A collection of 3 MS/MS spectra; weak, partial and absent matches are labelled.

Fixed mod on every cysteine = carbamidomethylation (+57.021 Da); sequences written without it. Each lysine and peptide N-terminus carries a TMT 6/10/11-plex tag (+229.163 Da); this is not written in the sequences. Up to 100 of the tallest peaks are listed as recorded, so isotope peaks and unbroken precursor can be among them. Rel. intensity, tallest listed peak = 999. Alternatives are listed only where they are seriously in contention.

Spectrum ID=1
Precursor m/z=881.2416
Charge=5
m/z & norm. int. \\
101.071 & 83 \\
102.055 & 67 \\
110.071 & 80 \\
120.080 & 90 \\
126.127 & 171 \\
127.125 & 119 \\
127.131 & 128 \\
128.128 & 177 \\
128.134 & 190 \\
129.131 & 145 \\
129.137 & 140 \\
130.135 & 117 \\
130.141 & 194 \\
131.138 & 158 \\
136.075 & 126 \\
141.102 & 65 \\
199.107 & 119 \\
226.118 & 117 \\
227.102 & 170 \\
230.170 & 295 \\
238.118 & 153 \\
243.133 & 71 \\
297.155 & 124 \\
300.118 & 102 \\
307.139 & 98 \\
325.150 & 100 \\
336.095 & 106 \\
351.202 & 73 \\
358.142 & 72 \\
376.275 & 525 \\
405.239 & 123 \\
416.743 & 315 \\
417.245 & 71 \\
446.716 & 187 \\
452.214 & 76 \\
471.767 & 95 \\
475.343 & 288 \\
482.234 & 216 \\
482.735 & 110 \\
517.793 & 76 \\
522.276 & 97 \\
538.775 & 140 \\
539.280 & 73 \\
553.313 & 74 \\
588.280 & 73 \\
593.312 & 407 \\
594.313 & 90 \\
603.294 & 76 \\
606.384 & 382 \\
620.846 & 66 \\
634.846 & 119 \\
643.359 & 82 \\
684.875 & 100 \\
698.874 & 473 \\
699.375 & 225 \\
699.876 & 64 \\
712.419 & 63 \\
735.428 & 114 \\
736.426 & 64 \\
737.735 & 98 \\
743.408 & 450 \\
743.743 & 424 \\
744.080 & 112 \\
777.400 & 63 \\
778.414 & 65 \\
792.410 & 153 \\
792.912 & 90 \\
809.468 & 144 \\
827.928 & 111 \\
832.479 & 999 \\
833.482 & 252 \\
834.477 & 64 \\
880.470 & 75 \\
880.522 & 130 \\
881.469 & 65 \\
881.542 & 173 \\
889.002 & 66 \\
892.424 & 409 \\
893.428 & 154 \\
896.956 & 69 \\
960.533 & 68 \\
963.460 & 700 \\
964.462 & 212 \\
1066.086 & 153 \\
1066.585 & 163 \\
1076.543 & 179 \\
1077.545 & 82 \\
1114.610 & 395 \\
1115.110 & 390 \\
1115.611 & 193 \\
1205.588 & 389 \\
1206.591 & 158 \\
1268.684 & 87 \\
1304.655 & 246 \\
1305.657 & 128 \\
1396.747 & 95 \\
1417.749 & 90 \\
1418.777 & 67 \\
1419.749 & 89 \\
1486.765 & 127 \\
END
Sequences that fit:
- YEAPSDAIEVIS[+79.9663]PASS[+79.9663]PAPPQEKPQAYQPEMVK (0.80)
- YEAPSDAIEVIS[+79.9663]PAS[+79.9663]SPAPPQEKPQAYQPEMVK (0.20)
The site of the modification is ambiguous.
Observed mass: 4401.172 Da
Fragment ions for the leading candidate:
101.071: imm Q
102.055: imm E
126.127: reporter ion
127.125: reporter ion
127.131: reporter ion
128.128: reporter ion
128.134: reporter ion
129.131: reporter ion
129.137: reporter ion
130.135: reporter ion
130.141: reporter ion
131.138: reporter ion
136.075: imm Y
199.107: internal-PE-CO
226.118: internal-PQ
227.102: internal-PE
230.170: whole tag
243.133: internal-IE
297.155: internal-PQA
300.118: internal-PSD
336.095: internal-S[+79.9663]PA
358.142: internal-PEM
376.275: y1
416.743: y5 2+
417.245: y5 2+ M+1
452.214: internal-PPQE
471.767: y6-H2O 2+
475.343: y2
522.276: b2
588.280: internal-PQAYQ
593.312: b3
594.313: b3 M+1
606.384: y3
712.419: internal-PQEK
735.428: y4
736.426: y4 M+1
743.408: y15 3+
743.743: y15 3+ M+1
744.080: y15 3+ M+2
777.400: b5
809.468: internal-PPQEK
832.479: y5
833.482: y5 M+1
889.002: y11 2+
892.424: b6
893.428: b6 M+1
960.533: y6
963.460: b7
964.462: b7 M+1
1066.086: y14 2+
1066.585: y14 2+ M+1
1076.543: b8
1077.545: b8 M+1
1114.610: y15 2+
1115.110: y15 2+ M+1
1115.611: y15 2+ M+2
1205.588: b9
1206.591: b9 M+1
1304.655: b10
1305.657: b10 M+1
1417.749: b11
1419.749: y10
1486.765: b12-H3PO4

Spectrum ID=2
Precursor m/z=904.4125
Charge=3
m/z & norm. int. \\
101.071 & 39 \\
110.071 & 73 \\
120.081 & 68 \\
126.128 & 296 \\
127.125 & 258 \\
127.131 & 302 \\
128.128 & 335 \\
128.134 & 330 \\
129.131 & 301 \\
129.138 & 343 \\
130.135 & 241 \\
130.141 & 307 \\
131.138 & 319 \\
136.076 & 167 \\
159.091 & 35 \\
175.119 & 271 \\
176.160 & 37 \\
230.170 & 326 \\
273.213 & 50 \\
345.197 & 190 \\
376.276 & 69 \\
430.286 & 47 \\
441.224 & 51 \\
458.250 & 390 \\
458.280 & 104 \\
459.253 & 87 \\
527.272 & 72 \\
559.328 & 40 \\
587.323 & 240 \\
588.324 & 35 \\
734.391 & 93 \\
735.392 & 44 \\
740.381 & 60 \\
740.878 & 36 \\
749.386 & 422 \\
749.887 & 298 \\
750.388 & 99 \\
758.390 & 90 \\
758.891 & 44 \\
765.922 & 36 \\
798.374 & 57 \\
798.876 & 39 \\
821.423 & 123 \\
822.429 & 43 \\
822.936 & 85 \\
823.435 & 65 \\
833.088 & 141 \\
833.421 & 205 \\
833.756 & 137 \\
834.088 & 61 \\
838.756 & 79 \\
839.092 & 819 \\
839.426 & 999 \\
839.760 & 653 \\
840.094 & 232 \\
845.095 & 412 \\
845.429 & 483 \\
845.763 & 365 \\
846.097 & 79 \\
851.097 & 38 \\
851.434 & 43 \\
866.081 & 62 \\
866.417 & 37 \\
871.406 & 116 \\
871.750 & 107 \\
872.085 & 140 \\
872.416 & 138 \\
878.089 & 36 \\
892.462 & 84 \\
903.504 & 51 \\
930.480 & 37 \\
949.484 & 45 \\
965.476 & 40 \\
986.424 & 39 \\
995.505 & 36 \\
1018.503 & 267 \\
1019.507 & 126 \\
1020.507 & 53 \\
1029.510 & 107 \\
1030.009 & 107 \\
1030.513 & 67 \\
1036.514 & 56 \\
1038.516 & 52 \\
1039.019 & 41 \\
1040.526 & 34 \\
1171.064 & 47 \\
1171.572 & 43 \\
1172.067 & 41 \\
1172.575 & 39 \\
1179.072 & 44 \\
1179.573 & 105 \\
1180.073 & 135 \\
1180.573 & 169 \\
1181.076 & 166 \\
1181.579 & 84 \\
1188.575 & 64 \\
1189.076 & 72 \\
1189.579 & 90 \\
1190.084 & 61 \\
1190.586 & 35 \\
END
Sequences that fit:
- DLEFSAGS[+79.9663]PGKDTNES[+79.9663]PWR (0.99)
Mods: phosphorylation on S8 and phosphorylation on S16 | Elemental formula: C106[13C]8H175N27[15N]2O43P2 | Share of listed intensity explained: 48% | Backbone bonds with an ion: 10 of 18 | Observed mass: 2710.216 Da
Fragment ions:
120.081: imm F
126.128: reporter ion
127.125: reporter ion
127.131: reporter ion
128.128: reporter ion
128.134: reporter ion
129.131: reporter ion
129.138: reporter ion
130.135: reporter ion
130.141: reporter ion
131.138: reporter ion
159.091: imm W
175.119: y1
230.170: whole tag
345.197: b1
430.286: a2
441.224: y3-NH3
458.250: y3
458.280: b2
459.253: y3 M+1
527.272: y4-H3PO4
559.328: a3
587.323: b3
588.324: b3 M+1
734.391: b4
735.392: b4 M+1
749.386: y11-H3PO4 2+
749.887: y11-H3PO4 2+ M+1
750.388: y11-H3PO4 2+ M+2
798.374: y11 2+
798.876: y11 2+ M+1
821.423: b5
822.429: b5 M+1
822.936: b12-H3PO4 2+
823.435: b12-H3PO4 2+ M+1
871.406: y7-H3PO4
892.462: b6
930.480: b14-H3PO4 2+
949.484: b7
986.424: y8-H3PO4
1018.503: b8-H3PO4
1019.507: b8-H3PO4 M+1
1020.507: b8-H3PO4 M+2

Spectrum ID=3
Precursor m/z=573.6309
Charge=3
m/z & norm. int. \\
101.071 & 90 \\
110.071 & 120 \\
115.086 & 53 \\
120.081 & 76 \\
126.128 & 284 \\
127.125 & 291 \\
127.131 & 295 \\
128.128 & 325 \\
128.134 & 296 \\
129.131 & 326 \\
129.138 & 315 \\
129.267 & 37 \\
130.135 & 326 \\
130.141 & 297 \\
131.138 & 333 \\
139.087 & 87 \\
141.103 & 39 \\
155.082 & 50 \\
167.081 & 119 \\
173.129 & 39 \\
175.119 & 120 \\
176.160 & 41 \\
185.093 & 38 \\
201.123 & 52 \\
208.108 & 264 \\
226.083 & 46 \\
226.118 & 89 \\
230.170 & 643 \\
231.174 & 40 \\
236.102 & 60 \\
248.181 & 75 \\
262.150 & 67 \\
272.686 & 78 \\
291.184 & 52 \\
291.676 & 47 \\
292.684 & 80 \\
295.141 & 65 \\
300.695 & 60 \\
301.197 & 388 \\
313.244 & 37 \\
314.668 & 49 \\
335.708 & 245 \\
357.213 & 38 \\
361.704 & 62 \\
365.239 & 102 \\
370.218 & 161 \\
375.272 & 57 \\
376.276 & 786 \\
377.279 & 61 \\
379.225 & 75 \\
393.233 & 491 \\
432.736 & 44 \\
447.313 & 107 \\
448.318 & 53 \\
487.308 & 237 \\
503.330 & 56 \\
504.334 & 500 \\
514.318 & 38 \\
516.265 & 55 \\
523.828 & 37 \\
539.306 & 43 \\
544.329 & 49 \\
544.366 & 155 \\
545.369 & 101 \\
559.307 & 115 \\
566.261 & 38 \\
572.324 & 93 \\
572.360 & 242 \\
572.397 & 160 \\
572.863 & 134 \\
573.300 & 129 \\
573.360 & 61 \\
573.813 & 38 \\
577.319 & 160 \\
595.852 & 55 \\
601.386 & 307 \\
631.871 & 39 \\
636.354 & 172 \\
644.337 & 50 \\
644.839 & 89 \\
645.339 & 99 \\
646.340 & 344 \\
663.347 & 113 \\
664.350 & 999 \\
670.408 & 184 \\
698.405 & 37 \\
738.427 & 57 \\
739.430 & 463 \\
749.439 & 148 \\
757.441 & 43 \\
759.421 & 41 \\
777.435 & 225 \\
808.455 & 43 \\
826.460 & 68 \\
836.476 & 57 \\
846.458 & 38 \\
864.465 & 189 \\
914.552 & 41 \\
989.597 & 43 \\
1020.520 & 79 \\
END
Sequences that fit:
- YPSSISSS[+79.9663]PQK (0.98)
Mods: phosphorylation on S8 | Elemental formula: C67[13C]8H122N15[15N]2O26P | Share of listed intensity explained: 69% | Backbone bonds with an ion: 8 of 10 | Observed mass: 1717.871 Da
Fragment ions:
101.071: imm Q
126.128: reporter ion
127.125: reporter ion
127.131: reporter ion
128.128: reporter ion
128.134: reporter ion
129.131: reporter ion
129.138: reporter ion
130.135: reporter ion
130.141: reporter ion
131.138: reporter ion
167.081: internal-PS-H2O
173.129: internal-SI-CO
185.093: internal-PS
201.123: internal-SI
226.118: internal-PQ
230.170: whole tag
231.174: whole tag M+1
292.684: y3-NH3 2+
301.197: y3 2+
335.708: y4-H3PO4 2+
365.239: a1
376.276: y1
377.279: y1 M+1
379.225: y5-H3PO4 2+
393.233: b1
487.308: y2-NH3
504.334: y2
559.307: b3-H2O
577.319: b3
601.386: y3
636.354: a4
646.340: b4-H2O
664.350: b4
670.408: y4-H3PO4
749.439: a5
757.441: y5-H3PO4
759.421: b5-H2O
777.435: b5
836.476: a6
846.458: b6-H2O
864.465: b6
1020.520: b8-H3PO4

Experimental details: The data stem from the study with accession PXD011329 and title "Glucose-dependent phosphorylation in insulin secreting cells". Organism: Rattus norvegicus. RIPA lysis, TCEP reduction, iodoacetamide alkylation, methanol/chloroform precipitation, trypsin/LysC digestion, TMT10plex labelling and pooling, TiO2 phosphopeptide enrichment; nano RP-LC MS/MS on an LTQ Orbitrap Elite with C18 PepMap columns. Enzyme used for proteolysis: trypsin. Data were collected on LTQ Orbitrap Elite.